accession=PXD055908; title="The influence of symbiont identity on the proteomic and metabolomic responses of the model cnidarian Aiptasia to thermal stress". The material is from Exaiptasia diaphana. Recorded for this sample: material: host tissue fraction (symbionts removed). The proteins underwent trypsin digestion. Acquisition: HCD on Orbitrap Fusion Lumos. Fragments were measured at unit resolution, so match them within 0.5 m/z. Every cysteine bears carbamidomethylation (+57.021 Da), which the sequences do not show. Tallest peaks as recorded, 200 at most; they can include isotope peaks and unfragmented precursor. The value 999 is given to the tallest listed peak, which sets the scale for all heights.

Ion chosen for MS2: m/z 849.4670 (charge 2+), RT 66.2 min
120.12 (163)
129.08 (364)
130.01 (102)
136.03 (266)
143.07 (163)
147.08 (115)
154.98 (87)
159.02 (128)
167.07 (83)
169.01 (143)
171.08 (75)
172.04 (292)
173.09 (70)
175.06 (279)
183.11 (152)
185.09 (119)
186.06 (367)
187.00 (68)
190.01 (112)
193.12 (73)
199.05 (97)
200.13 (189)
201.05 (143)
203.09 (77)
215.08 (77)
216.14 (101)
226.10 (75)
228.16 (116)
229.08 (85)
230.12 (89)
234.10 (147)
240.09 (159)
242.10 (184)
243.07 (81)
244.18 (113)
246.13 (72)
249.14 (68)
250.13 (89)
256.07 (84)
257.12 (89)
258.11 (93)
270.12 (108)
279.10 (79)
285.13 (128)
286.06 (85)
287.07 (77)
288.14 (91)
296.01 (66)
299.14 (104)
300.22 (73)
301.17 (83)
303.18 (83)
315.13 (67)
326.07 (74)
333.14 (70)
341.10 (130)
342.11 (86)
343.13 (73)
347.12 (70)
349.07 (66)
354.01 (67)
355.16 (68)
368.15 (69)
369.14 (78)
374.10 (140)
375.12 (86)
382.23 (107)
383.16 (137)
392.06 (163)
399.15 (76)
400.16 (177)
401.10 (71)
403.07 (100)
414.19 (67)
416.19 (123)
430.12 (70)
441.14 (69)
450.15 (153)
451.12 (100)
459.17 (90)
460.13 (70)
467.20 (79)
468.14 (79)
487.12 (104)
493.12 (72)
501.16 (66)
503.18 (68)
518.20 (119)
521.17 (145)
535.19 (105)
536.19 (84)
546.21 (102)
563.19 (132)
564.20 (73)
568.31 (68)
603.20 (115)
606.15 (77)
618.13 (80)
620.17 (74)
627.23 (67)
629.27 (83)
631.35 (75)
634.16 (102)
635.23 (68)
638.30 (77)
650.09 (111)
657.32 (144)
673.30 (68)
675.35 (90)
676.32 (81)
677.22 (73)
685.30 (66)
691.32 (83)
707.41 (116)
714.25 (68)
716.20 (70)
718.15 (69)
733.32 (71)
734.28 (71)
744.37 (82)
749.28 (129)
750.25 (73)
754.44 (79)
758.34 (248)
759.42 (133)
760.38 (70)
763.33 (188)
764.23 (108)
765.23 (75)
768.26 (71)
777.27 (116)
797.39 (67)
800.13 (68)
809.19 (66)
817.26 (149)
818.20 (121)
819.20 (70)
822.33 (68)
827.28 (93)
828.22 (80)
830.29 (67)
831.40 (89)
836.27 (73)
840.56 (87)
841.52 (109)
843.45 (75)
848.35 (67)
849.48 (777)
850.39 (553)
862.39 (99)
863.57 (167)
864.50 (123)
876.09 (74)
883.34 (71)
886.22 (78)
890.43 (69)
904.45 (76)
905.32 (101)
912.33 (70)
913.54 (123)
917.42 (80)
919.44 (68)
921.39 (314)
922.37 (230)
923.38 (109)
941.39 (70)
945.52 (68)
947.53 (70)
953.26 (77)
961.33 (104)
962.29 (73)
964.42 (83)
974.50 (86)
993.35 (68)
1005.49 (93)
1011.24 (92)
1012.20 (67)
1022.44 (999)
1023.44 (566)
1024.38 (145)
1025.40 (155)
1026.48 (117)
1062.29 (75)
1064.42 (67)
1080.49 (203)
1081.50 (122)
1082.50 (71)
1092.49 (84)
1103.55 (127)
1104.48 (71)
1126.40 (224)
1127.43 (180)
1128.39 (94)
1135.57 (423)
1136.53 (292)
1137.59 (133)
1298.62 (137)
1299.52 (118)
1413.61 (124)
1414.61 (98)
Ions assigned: 1022.44 -> y8+, 1023.44 -> y8+ isotope, 1135.57 -> y9+, 921.39 -> y7+, 1136.53 -> y9+ isotope, 172.04 -> b2+, 175.06 -> y1+, 136.03 -> imm. Y, 758.34 -> y6+, 400.16 -> b4+, 657.32 -> y5+, 1298.62 -> y10+, 383.16 -> b4-NH3+, 759.42 -> y6+ isotope, 563.19 -> b5+, 285.13 -> b3+ or y2-H2O+, 1413.61 -> y11+, 416.19 -> y3+, 1299.52 -> y10+ isotope, 777.27 -> b7+, 707.41 -> y11++, 535.19 -> a5+, 546.21 -> b5-NH3+, 1414.61 -> y11+ isotope, 257.12 -> a3+, 840.56 -> precursor-H2O++, 154.98 -> b2-NH3+, 303.18 -> y2+, 399.15 -> y3-NH3+, 904.45 -> y7-NH3+
Proposed peptide: GNIDYITYTQILKR
Est. probability: 99%
Modified residues: none; Calculated monoisotopic mass: 1696.9148 Da; Mass error: +2.7 ppm; Cleavages seen: 11 of 13; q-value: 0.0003; From protein: EF-hand domain-containing protein (A0A913XN05); Residues: 153-166; Protein's organism: Exaiptasia diaphana